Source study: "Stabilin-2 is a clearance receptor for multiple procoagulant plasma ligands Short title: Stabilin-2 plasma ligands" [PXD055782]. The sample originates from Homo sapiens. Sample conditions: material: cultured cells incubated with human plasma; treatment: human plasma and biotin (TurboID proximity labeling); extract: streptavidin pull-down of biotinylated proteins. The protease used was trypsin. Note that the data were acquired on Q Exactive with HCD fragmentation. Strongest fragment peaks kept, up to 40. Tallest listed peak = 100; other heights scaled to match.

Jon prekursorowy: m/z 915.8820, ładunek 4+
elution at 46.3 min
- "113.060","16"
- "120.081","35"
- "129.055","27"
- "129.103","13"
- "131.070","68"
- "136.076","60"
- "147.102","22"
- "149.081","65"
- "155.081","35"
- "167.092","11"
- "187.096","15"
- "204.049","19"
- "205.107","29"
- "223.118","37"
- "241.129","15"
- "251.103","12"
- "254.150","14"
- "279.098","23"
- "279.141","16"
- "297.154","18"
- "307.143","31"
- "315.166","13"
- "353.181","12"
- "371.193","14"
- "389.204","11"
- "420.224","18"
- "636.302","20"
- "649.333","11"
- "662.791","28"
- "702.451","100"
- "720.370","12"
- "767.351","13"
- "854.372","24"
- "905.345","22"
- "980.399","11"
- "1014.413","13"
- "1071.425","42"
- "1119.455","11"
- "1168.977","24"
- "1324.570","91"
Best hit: YDGPGQSHC(+57.02)EC(+57.02)KEHYQNFVPGVGC(+57.02)SMTDIC(+57.02)K
Estimated confidence: 0.90
Monoisotopic mass: 3659.4996 Da | Precursor error: -0.2 ppm | Cleavages seen: 10 of 30 | From protein: Stabilin-2 (STAB2, Q8WWQ8) | Residues: 297-327 | Organism: Homo sapiens | Precursor neutral mass: 3659.499 Da | Stretches of unproven order: Y1-D2, G3-F18, P20-V22, T27-D28, C30-K31
Interpreted peaks:
ion	m/z
imm F	120.081
y1-H2O	129.103
imm Y	136.076
GP internal	155.081
a2	251.103
VPG internal	254.150
b2	279.098
y2	307.143
y3	420.224
y5	636.302
y12++	662.791
y6	767.351
y7	854.372
y8	1014.413
y9	1071.425
b18++	1119.455
b19++	1168.977
y12	1324.570